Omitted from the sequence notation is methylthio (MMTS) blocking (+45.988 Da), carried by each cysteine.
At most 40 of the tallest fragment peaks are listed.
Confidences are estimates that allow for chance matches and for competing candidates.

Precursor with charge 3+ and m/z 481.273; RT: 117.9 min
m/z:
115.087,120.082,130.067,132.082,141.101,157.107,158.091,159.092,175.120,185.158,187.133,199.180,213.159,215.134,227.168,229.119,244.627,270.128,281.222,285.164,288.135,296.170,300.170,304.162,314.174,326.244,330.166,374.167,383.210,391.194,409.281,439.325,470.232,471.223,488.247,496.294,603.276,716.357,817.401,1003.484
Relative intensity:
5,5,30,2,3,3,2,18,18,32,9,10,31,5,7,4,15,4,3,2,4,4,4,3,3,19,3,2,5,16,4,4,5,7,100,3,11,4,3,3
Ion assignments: y1-H2O (157.107) | y1-NH3 (158.091) | imm W (159.092) | y1 (175.120) | b2 (213.159) | int(LD) (229.119) | y4²⁺ (244.627) | int(WT) (288.135) | int(IW) (300.170) | y2 (304.162) | b3 (326.244) | int(TLD) (330.166) | y3-NH3 (374.167) | y3 (391.194) | b4 (439.325) | y4-H2O (470.232) | y4-NH3 (471.223) | y4 (488.247) | y5 (603.276) | y6 (716.357) | y7 (817.401) | y8 (1003.484)
Leading candidate: LVLIWTLDPSER, 0.99
Modified residues: none | Explained intensity: 67% | Bond coverage: 10 of 11 | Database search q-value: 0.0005 | Measured neutral mass: 1440.797 Da | Order not shown by the fragments: L1-V2

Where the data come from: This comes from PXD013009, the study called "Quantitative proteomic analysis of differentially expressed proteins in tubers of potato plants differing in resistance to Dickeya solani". Sample organism: Solanum tuberosum. The sample: material: tuber tissue. enzyme=trypsin. The instrument in this experiment was Q Exactive.